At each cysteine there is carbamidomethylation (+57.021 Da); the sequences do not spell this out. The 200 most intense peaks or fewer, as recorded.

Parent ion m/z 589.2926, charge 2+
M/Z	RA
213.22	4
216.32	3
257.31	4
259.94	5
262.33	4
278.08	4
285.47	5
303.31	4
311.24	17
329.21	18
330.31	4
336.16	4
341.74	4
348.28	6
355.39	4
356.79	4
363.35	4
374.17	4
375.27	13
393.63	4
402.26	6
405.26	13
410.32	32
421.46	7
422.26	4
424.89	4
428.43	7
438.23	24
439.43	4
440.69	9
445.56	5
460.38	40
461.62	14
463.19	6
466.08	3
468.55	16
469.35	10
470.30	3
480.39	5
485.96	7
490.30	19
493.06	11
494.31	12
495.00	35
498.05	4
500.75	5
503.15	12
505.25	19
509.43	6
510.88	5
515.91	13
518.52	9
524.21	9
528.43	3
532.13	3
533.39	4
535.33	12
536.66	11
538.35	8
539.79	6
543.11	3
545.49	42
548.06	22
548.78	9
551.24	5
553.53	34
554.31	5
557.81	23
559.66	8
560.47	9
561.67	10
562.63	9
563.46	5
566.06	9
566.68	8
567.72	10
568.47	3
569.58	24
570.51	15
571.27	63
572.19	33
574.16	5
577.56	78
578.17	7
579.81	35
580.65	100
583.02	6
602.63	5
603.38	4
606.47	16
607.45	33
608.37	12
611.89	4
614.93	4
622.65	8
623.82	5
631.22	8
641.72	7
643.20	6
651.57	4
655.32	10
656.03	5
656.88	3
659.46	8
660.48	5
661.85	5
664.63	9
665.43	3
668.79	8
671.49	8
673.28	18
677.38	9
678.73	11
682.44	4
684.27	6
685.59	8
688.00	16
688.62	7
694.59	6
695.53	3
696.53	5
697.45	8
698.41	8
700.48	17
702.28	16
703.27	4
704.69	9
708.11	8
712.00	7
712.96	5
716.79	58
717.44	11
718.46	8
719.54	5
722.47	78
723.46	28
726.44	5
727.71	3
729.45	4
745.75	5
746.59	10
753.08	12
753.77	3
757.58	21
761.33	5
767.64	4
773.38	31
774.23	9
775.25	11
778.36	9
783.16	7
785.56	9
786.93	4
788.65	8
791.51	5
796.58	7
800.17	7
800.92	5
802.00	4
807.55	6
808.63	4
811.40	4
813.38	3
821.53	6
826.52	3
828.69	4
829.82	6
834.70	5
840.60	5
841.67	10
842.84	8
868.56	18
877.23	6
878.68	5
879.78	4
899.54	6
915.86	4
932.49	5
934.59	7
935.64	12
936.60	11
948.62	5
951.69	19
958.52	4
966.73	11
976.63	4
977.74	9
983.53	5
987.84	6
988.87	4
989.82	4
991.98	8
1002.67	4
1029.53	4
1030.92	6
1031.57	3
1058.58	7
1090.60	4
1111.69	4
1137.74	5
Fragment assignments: 262.33 y2 +DK; 363.35 y3 +T; 460.38 y4 +P; 607.45 y5 +F; 722.47 y6 +D; 821.53 y7 +V; 935.64 y9 +GG; 468.55 y9 2+; 571.27 b6; 700.48 b7-H2O; 329.21 a4; 580.65 precursor-H2O 2+; 608.37 y5 isotope; 723.46 y6 isotope
Assignment: ELGGVDFPTDK (0.85)
Modifications: none
Explained intensity: 20%
Backbone bonds with an ion: 7 of 10
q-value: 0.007
Protein's organism: Selaginella moellendorffii

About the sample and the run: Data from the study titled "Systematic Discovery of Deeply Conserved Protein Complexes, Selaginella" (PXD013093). Source species: Selaginella moellendorffii. Recorded for this sample: run type: fraction series; material: green tissue; extract: native protein extract, size exclusion chromatography; fraction: SEC fraction 33. The proteins underwent trypsin digestion. Data were collected on Orbitrap Fusion Lumos. MS2 resolution: low (0.5 m/z tolerance).